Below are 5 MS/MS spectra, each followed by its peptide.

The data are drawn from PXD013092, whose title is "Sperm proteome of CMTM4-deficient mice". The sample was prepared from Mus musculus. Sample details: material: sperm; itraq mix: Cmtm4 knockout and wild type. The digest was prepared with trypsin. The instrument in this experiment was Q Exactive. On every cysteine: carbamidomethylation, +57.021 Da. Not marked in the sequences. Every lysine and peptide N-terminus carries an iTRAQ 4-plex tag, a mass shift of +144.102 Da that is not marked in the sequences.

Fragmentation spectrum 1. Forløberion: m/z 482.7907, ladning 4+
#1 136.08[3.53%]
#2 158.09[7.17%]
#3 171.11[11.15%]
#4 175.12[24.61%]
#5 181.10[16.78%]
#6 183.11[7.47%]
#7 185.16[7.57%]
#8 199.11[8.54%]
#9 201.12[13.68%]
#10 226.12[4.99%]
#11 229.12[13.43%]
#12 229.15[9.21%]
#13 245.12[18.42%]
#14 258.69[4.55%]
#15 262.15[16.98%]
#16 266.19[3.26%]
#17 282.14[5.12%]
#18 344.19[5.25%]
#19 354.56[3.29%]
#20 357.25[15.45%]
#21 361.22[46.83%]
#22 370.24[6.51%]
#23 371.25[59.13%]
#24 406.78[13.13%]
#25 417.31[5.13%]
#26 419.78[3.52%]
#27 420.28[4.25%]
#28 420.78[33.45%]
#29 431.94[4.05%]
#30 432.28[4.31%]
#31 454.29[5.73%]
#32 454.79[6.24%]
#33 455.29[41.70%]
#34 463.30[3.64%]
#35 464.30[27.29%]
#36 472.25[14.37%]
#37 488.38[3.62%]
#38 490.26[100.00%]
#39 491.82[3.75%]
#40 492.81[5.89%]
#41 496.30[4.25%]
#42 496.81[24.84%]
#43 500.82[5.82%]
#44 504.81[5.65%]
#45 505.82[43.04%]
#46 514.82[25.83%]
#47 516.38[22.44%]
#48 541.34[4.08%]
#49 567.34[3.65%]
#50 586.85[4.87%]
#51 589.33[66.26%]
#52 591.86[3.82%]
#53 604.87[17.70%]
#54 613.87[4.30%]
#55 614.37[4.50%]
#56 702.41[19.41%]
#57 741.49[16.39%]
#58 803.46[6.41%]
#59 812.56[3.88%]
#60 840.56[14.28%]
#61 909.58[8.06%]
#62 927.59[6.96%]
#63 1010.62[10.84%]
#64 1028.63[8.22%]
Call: KVPQVSTPTLVEVSR
Estimated confidence: secure
Monoisotopic mass: 1927.1346 Da
Backbone bonds with an ion: 13 of 14
Labelled peaks:
#1 136.08[3.53%] = unassigned
#2 158.09[7.17%] = y1-NH3
#3 171.11[11.15%] = internal TP-CO
#4 175.12[24.61%] = y1
#5 181.10[16.78%] = internal TP-H2O
#6 183.11[7.47%] = unassigned
#7 185.16[7.57%] = unassigned
#8 199.11[8.54%] = internal TP
#9 201.12[13.68%] = internal VE-CO
#10 226.12[4.99%] = internal PQ
#11 229.12[13.43%] = internal VE
#12 229.15[9.21%] = unassigned
#13 245.12[18.42%] = y2-NH3
#14 258.69[4.55%] = b2++
#15 262.15[16.98%] = y2
#16 266.19[3.26%] = unassigned
#17 282.14[5.12%] = unassigned
#18 344.19[5.25%] = y3-NH3
#19 354.56[3.29%] = unassigned
#20 357.25[15.45%] = unassigned
#21 361.22[46.83%] = y3
#22 370.24[6.51%] = unassigned
#23 371.25[59.13%] = b4++
#24 406.78[13.13%] = unassigned
#25 417.31[5.13%] = b1
#26 419.78[3.52%] = unassigned
#27 420.28[4.25%] = unassigned
#28 420.78[33.45%] = b5++
#29 431.94[4.05%] = unassigned
#30 432.28[4.31%] = unassigned
#31 454.29[5.73%] = unassigned
#32 454.79[6.24%] = unassigned
#33 455.29[41.70%] = b6-H2O++
#34 463.30[3.64%] = unassigned
#35 464.30[27.29%] = b6++
#36 472.25[14.37%] = y4-H2O
#37 488.38[3.62%] = a2
#38 490.26[100.00%] = y4
#39 491.82[3.75%] = unassigned
#40 492.81[5.89%] = unassigned
#41 496.30[4.25%] = unassigned
#42 496.81[24.84%] = unassigned
#43 500.82[5.82%] = unassigned
#44 504.81[5.65%] = unassigned
#45 505.82[43.04%] = b7-H2O++
#46 514.82[25.83%] = b7++
#47 516.38[22.44%] = b2
#48 541.34[4.08%] = unassigned
#49 567.34[3.65%] = unassigned
#50 586.85[4.87%] = unassigned
#51 589.33[66.26%] = y5
#52 591.86[3.82%] = unassigned
#53 604.87[17.70%] = b9-H2O++
#54 613.87[4.30%] = b9++
#55 614.37[4.50%] = b9++ M+1
#56 702.41[19.41%] = y6
#57 741.49[16.39%] = b4
#58 803.46[6.41%] = y7
#59 812.56[3.88%] = a5
#60 840.56[14.28%] = b5
#61 909.58[8.06%] = b6-H2O
#62 927.59[6.96%] = b6
#63 1010.62[10.84%] = b7-H2O
#64 1028.63[8.22%] = b7

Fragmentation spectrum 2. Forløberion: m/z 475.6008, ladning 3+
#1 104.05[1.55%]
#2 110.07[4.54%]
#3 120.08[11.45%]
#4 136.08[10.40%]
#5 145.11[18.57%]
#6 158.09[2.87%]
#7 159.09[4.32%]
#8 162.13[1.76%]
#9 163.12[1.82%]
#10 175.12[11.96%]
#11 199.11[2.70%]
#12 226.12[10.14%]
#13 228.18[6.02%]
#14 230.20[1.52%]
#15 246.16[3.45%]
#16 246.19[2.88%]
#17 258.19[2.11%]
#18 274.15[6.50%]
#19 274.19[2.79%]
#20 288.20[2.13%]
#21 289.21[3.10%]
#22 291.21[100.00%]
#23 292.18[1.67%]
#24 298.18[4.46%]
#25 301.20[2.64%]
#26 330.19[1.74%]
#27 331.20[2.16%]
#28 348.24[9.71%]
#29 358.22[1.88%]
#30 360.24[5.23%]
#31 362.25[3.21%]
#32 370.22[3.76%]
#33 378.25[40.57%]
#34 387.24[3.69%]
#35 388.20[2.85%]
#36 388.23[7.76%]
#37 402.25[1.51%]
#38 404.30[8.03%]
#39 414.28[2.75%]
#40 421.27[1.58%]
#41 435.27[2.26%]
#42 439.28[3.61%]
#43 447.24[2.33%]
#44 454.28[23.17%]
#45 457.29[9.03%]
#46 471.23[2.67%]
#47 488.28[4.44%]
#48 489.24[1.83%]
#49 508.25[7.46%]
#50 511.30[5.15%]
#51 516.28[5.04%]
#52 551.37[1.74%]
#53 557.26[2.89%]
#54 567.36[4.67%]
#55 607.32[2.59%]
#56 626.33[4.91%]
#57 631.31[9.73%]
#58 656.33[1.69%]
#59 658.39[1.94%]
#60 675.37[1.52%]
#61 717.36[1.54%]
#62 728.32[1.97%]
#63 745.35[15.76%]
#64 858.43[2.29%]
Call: ELEDNLLYK
Estimated confidence: secure
Monoisotopic mass: 1423.7802 Da
Backbone bonds with an ion: 8 of 8
Source protein: Dynein axonemal heavy chain 8 (Dnah8, Q91XQ0)
Position in protein: 3865-3873
Labelled peaks:
#1 104.05[1.55%] = unassigned
#2 110.07[4.54%] = unassigned
#3 120.08[11.45%] = unassigned
#4 136.08[10.40%] = imm. Y
#5 145.11[18.57%] = cleaved tag
#6 158.09[2.87%] = unassigned
#7 159.09[4.32%] = unassigned
#8 162.13[1.76%] = unassigned
#9 163.12[1.82%] = unassigned
#10 175.12[11.96%] = unassigned
#11 199.11[2.70%] = unassigned
#12 226.12[10.14%] = unassigned
#13 228.18[6.02%] = unassigned
#14 230.20[1.52%] = unassigned
#15 246.16[3.45%] = a1
#16 246.19[2.88%] = unassigned
#17 258.19[2.11%] = unassigned
#18 274.15[6.50%] = b1
#19 274.19[2.79%] = y1-NH3
#20 288.20[2.13%] = unassigned
#21 289.21[3.10%] = unassigned
#22 291.21[100.00%] = y1
#23 292.18[1.67%] = unassigned
#24 298.18[4.46%] = unassigned
#25 301.20[2.64%] = unassigned
#26 330.19[1.74%] = unassigned
#27 331.20[2.16%] = unassigned
#28 348.24[9.71%] = unassigned
#29 358.22[1.88%] = unassigned
#30 360.24[5.23%] = unassigned
#31 362.25[3.21%] = unassigned
#32 370.22[3.76%] = unassigned
#33 378.25[40.57%] = unassigned
#34 387.24[3.69%] = b2
#35 388.20[2.85%] = unassigned
#36 388.23[7.76%] = unassigned
#37 402.25[1.51%] = unassigned
#38 404.30[8.03%] = unassigned
#39 414.28[2.75%] = unassigned
#40 421.27[1.58%] = unassigned
#41 435.27[2.26%] = unassigned
#42 439.28[3.61%] = unassigned
#43 447.24[2.33%] = unassigned
#44 454.28[23.17%] = y2
#45 457.29[9.03%] = unassigned
#46 471.23[2.67%] = unassigned
#47 488.28[4.44%] = a3
#48 489.24[1.83%] = unassigned
#49 508.25[7.46%] = unassigned
#50 511.30[5.15%] = unassigned
#51 516.28[5.04%] = b3
#52 551.37[1.74%] = unassigned
#53 557.26[2.89%] = unassigned
#54 567.36[4.67%] = y3
#55 607.32[2.59%] = unassigned
#56 626.33[4.91%] = unassigned
#57 631.31[9.73%] = b4
#58 656.33[1.69%] = unassigned
#59 658.39[1.94%] = unassigned
#60 675.37[1.52%] = unassigned
#61 717.36[1.54%] = a5
#62 728.32[1.97%] = b5-NH3
#63 745.35[15.76%] = b5
#64 858.43[2.29%] = b6

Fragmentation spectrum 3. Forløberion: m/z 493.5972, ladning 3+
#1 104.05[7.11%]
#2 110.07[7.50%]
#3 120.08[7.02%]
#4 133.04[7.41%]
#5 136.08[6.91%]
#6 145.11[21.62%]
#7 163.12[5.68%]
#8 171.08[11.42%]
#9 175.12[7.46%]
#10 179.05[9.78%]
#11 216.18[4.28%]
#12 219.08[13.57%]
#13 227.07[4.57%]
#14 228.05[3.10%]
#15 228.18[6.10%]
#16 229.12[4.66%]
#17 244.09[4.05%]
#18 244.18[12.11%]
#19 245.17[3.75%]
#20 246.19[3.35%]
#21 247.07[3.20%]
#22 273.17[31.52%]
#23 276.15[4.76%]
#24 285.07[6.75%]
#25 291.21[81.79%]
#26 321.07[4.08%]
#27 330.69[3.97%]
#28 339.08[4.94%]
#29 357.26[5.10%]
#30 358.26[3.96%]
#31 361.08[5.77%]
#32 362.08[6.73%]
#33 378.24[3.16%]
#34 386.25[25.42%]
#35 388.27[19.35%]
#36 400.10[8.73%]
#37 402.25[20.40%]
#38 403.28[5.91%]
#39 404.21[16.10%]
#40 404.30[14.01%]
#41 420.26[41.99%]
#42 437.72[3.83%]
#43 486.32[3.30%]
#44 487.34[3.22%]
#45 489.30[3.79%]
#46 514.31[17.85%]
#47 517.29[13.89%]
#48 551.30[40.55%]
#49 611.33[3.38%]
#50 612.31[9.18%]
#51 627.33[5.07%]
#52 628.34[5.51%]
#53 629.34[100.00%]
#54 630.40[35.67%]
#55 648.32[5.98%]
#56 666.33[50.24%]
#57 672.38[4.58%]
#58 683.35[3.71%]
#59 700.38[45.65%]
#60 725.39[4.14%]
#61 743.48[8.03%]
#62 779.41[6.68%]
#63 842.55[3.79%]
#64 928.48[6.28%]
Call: QIQDAIDMEK
Estimated confidence: secure
Monoisotopic mass: 1477.7690 Da
Backbone bonds with an ion: 9 of 9
Source protein: ATP synthase peripheral stalk subunit b, mitochondrial (Atp5pb, Q9CQQ7)
Position in protein: 145-154
Labelled peaks:
#1 104.05[7.11%] = imm. M
#2 110.07[7.50%] = unassigned
#3 120.08[7.02%] = unassigned
#4 133.04[7.41%] = unassigned
#5 136.08[6.91%] = unassigned
#6 145.11[21.62%] = cleaved tag
#7 163.12[5.68%] = unassigned
#8 171.08[11.42%] = unassigned
#9 175.12[7.46%] = unassigned
#10 179.05[9.78%] = unassigned
#11 216.18[4.28%] = unassigned
#12 219.08[13.57%] = internal DM-CO
#13 227.07[4.57%] = unassigned
#14 228.05[3.10%] = unassigned
#15 228.18[6.10%] = unassigned
#16 229.12[4.66%] = internal ID
#17 244.09[4.05%] = internal QD
#18 244.18[12.11%] = unassigned
#19 245.17[3.75%] = a1
#20 246.19[3.35%] = unassigned
#21 247.07[3.20%] = internal DM
#22 273.17[31.52%] = b1
#23 276.15[4.76%] = y3++
#24 285.07[6.75%] = unassigned
#25 291.21[81.79%] = y1
#26 321.07[4.08%] = unassigned
#27 330.69[3.97%] = unassigned
#28 339.08[4.94%] = unassigned
#29 357.26[5.10%] = unassigned
#30 358.26[3.96%] = a2
#31 361.08[5.77%] = unassigned
#32 362.08[6.73%] = unassigned
#33 378.24[3.16%] = unassigned
#34 386.25[25.42%] = b2
#35 388.27[19.35%] = unassigned
#36 400.10[8.73%] = unassigned
#37 402.25[20.40%] = y2-H2O
#38 403.28[5.91%] = unassigned
#39 404.21[16.10%] = unassigned
#40 404.30[14.01%] = unassigned
#41 420.26[41.99%] = y2
#42 437.72[3.83%] = unassigned
#43 486.32[3.30%] = unassigned
#44 487.34[3.22%] = unassigned
#45 489.30[3.79%] = unassigned
#46 514.31[17.85%] = b3
#47 517.29[13.89%] = unassigned
#48 551.30[40.55%] = y3
#49 611.33[3.38%] = b4-H2O
#50 612.31[9.18%] = b4-NH3
#51 627.33[5.07%] = unassigned
#52 628.34[5.51%] = unassigned
#53 629.34[100.00%] = b4
#54 630.40[35.67%] = unassigned
#55 648.32[5.98%] = y4-H2O
#56 666.33[50.24%] = y4
#57 672.38[4.58%] = a5
#58 683.35[3.71%] = b5-NH3
#59 700.38[45.65%] = b5
#60 725.39[4.14%] = unassigned
#61 743.48[8.03%] = unassigned
#62 779.41[6.68%] = y5
#63 842.55[3.79%] = unassigned
#64 928.48[6.28%] = b7

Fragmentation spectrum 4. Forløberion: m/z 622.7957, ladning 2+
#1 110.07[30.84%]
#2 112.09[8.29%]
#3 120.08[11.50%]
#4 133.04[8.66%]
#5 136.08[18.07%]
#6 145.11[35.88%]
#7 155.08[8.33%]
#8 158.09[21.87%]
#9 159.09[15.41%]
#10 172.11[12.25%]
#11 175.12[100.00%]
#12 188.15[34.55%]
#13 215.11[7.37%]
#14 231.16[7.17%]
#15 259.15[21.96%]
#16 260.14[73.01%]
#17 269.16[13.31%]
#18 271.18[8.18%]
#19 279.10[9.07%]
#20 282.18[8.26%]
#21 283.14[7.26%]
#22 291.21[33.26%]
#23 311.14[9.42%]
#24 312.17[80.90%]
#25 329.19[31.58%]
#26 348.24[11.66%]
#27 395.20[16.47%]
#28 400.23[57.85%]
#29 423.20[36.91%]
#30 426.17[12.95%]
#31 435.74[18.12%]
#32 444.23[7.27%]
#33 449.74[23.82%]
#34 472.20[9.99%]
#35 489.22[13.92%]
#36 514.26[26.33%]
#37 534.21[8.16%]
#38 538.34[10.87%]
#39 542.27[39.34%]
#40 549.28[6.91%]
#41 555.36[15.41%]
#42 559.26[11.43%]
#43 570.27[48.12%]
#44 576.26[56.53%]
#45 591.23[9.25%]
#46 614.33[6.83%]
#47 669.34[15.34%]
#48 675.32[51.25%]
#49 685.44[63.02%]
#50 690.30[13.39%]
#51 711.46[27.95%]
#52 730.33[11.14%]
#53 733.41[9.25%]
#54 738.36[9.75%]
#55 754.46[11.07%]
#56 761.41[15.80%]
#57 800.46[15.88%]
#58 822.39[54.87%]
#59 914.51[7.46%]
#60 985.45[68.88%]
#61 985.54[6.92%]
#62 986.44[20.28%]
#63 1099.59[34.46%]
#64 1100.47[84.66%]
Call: DYFVSCPGR
Estimated confidence: secure
Monoisotopic mass: 1243.5777 Da
Backbone bonds with an ion: 7 of 8
Labelled peaks:
#1 110.07[30.84%] = unassigned
#2 112.09[8.29%] = imm. R-NH3
#3 120.08[11.50%] = imm. F
#4 133.04[8.66%] = imm. C(cam)
#5 136.08[18.07%] = imm. Y
#6 145.11[35.88%] = cleaved tag
#7 155.08[8.33%] = internal PG
#8 158.09[21.87%] = y1-NH3
#9 159.09[15.41%] = unassigned
#10 172.11[12.25%] = unassigned
#11 175.12[100.00%] = y1
#12 188.15[34.55%] = unassigned
#13 215.11[7.37%] = y2-NH3
#14 231.16[7.17%] = unassigned
#15 259.15[21.96%] = unassigned
#16 260.14[73.01%] = b1
#17 269.16[13.31%] = unassigned
#18 271.18[8.18%] = unassigned
#19 279.10[9.07%] = unassigned
#20 282.18[8.26%] = unassigned
#21 283.14[7.26%] = internal YF-CO
#22 291.21[33.26%] = unassigned
#23 311.14[9.42%] = internal YF
#24 312.17[80.90%] = y3-NH3
#25 329.19[31.58%] = y3
#26 348.24[11.66%] = unassigned
#27 395.20[16.47%] = a2
#28 400.23[57.85%] = unassigned
#29 423.20[36.91%] = b2
#30 426.17[12.95%] = unassigned
#31 435.74[18.12%] = unassigned
#32 444.23[7.27%] = unassigned
#33 449.74[23.82%] = unassigned
#34 472.20[9.99%] = y4-NH3
#35 489.22[13.92%] = y4
#36 514.26[26.33%] = unassigned
#37 534.21[8.16%] = unassigned
#38 538.34[10.87%] = unassigned
#39 542.27[39.34%] = a3
#40 549.28[6.91%] = unassigned
#41 555.36[15.41%] = unassigned
#42 559.26[11.43%] = unassigned
#43 570.27[48.12%] = b3
#44 576.26[56.53%] = y5
#45 591.23[9.25%] = unassigned
#46 614.33[6.83%] = unassigned
#47 669.34[15.34%] = b4
#48 675.32[51.25%] = y6
#49 685.44[63.02%] = unassigned
#50 690.30[13.39%] = unassigned
#51 711.46[27.95%] = unassigned
#52 730.33[11.14%] = unassigned
#53 733.41[9.25%] = unassigned
#54 738.36[9.75%] = b5-H2O
#55 754.46[11.07%] = unassigned
#56 761.41[15.80%] = unassigned
#57 800.46[15.88%] = unassigned
#58 822.39[54.87%] = y7
#59 914.51[7.46%] = unassigned
#60 985.45[68.88%] = y8
#61 985.54[6.92%] = unassigned
#62 986.44[20.28%] = unassigned
#63 1099.59[34.46%] = unassigned
#64 1100.47[84.66%] = unassigned

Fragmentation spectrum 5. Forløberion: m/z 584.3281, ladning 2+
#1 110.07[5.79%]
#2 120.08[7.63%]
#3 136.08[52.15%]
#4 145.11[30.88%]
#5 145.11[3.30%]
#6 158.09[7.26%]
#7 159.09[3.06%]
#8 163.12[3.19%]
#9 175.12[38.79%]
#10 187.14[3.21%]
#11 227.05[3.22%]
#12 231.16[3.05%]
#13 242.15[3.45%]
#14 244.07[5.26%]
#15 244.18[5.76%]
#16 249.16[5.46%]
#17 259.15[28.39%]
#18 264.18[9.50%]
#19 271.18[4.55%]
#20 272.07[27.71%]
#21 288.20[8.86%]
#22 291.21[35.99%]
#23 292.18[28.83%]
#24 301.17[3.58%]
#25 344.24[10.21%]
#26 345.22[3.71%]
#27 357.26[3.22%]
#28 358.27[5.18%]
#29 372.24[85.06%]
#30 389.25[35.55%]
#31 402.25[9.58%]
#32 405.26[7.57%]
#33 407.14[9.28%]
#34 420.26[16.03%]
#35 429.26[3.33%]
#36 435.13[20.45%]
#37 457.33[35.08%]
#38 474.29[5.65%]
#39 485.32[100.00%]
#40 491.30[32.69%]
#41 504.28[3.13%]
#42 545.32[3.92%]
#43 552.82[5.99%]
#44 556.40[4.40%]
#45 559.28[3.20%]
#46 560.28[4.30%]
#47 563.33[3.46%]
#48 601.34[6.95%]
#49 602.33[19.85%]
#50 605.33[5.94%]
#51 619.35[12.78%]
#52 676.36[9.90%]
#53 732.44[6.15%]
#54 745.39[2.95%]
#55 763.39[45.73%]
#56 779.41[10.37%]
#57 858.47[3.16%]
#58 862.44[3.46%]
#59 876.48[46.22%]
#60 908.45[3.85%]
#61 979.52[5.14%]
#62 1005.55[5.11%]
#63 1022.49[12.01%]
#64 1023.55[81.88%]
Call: FISATDTIR
Estimated confidence: secure
Monoisotopic mass: 1166.6417 Da
Backbone bonds with an ion: 8 of 8
Source protein: Vacuolar protein sorting-associated protein 51 homolog (Vps51, Q3UVL4)
Position in protein: 115-123
Labelled peaks:
#1 110.07[5.79%] = unassigned
#2 120.08[7.63%] = imm. F
#3 136.08[52.15%] = unassigned
#4 145.11[30.88%] = cleaved tag
#5 145.11[3.30%] = unassigned
#6 158.09[7.26%] = y1-NH3
#7 159.09[3.06%] = unassigned
#8 163.12[3.19%] = unassigned
#9 175.12[38.79%] = y1
#10 187.14[3.21%] = unassigned
#11 227.05[3.22%] = unassigned
#12 231.16[3.05%] = unassigned
#13 242.15[3.45%] = unassigned
#14 244.07[5.26%] = unassigned
#15 244.18[5.76%] = unassigned
#16 249.16[5.46%] = unassigned
#17 259.15[28.39%] = unassigned
#18 264.18[9.50%] = a1
#19 271.18[4.55%] = y2-NH3
#20 272.07[27.71%] = unassigned
#21 288.20[8.86%] = y2
#22 291.21[35.99%] = unassigned
#23 292.18[28.83%] = b1
#24 301.17[3.58%] = unassigned
#25 344.24[10.21%] = unassigned
#26 345.22[3.71%] = unassigned
#27 357.26[3.22%] = unassigned
#28 358.27[5.18%] = unassigned
#29 372.24[85.06%] = unassigned
#30 389.25[35.55%] = y3
#31 402.25[9.58%] = unassigned
#32 405.26[7.57%] = b2
#33 407.14[9.28%] = unassigned
#34 420.26[16.03%] = unassigned
#35 429.26[3.33%] = unassigned
#36 435.13[20.45%] = unassigned
#37 457.33[35.08%] = unassigned
#38 474.29[5.65%] = b3-H2O
#39 485.32[100.00%] = unassigned
#40 491.30[32.69%] = unassigned
#41 504.28[3.13%] = y4
#42 545.32[3.92%] = b4-H2O
#43 552.82[5.99%] = unassigned
#44 556.40[4.40%] = unassigned
#45 559.28[3.20%] = unassigned
#46 560.28[4.30%] = unassigned
#47 563.33[3.46%] = b4
#48 601.34[6.95%] = unassigned
#49 602.33[19.85%] = unassigned
#50 605.33[5.94%] = y5
#51 619.35[12.78%] = unassigned
#52 676.36[9.90%] = y6
#53 732.44[6.15%] = unassigned
#54 745.39[2.95%] = y7-H2O
#55 763.39[45.73%] = y7
#56 779.41[10.37%] = b6
#57 858.47[3.16%] = y8-H2O
#58 862.44[3.46%] = b7-H2O
#59 876.48[46.22%] = y8
#60 908.45[3.85%] = unassigned
#61 979.52[5.14%] = unassigned
#62 1005.55[5.11%] = unassigned
#63 1022.49[12.01%] = unassigned
#64 1023.55[81.88%] = unassigned